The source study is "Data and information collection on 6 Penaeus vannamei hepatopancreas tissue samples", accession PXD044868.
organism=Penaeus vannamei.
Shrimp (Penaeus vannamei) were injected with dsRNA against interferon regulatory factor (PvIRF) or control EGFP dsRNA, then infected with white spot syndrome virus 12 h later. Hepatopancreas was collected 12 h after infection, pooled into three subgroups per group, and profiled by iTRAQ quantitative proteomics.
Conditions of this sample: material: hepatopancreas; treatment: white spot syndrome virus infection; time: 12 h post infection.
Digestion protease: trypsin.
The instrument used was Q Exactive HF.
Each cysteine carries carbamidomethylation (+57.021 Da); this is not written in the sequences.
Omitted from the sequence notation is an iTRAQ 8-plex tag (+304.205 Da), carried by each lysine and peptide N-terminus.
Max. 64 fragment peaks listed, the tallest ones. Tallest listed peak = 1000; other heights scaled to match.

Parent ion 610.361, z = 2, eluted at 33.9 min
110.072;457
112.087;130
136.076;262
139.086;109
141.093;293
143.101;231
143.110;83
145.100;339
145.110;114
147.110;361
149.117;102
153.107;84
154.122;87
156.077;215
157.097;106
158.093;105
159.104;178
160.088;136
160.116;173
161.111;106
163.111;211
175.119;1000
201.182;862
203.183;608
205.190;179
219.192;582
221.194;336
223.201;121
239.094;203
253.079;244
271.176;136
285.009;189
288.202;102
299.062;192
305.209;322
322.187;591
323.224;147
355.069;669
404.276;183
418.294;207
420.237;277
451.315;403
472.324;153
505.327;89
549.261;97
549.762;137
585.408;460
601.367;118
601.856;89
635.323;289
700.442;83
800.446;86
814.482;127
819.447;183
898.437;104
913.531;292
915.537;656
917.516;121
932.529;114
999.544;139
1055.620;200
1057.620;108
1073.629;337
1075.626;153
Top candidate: TNDIALIR [45%]; or TNDLALIR [45%]
Leucine and isoleucine cannot be told apart here.
Neutral mass: 1218.707 Da
Fragment assignments under the best match: 175.119 y_1, 288.202 y_2, 472.324 y_4, 585.408 y_5, 700.442 y_6, 814.482 y_7, 635.323 b_3, 819.447 b_5, 932.529 b_6, 158.093 y_1-NH3, 271.176 y_2-NH3, 601.367 precursor-H2O^2+, 601.856 precursor-NH3^2+, 112.087 imm R-NH3